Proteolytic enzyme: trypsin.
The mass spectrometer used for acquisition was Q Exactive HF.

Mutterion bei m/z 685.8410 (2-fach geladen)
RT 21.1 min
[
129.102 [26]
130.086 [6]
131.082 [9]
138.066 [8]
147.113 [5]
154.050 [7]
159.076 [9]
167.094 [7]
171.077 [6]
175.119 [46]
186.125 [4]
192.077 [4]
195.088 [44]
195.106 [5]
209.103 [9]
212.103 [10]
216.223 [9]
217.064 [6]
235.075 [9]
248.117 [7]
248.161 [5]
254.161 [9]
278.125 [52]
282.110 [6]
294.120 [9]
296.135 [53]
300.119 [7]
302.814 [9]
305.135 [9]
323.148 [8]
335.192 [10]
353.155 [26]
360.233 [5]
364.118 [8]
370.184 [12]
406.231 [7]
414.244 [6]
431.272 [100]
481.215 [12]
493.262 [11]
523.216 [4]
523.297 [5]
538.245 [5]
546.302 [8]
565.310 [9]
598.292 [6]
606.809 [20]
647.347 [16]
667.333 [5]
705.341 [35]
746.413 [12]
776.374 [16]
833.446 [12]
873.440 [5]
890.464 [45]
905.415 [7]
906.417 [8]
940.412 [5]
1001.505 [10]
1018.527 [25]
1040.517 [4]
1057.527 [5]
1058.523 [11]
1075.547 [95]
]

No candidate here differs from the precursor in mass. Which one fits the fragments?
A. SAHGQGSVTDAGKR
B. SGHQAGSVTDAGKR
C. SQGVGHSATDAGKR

Choice A (SAHGQGSVTDAGKR). Matching the b and y ions to the spectrum gives 16 for A, 11 for B and 6 for C.

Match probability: 0.99
Ion assignments: {"y1": 175.119, "y3": 360.233, "y4": 431.272, "y5": 546.302, "y6": 647.347, "y7": 746.413, "y8": 833.446, "y9": 890.464, "y10": 1018.527, "y11": 1075.547, "y12++": 606.809, "b2": 159.076, "b3": 296.135, "b4": 353.155, "b5": 481.215, "b10": 940.412, "y4-NH3": 414.244, "y9-NH3": 873.440, "y10-NH3": 1001.505, "y11-NH3": 1058.523, "y12-NH3++": 598.292, "b3-H2O": 278.125, "a2": 131.082, "int HG-CO": 167.094, "int GK": 186.125, "int HG": 195.088, "int AH": 209.103, "int HGQ": 323.148}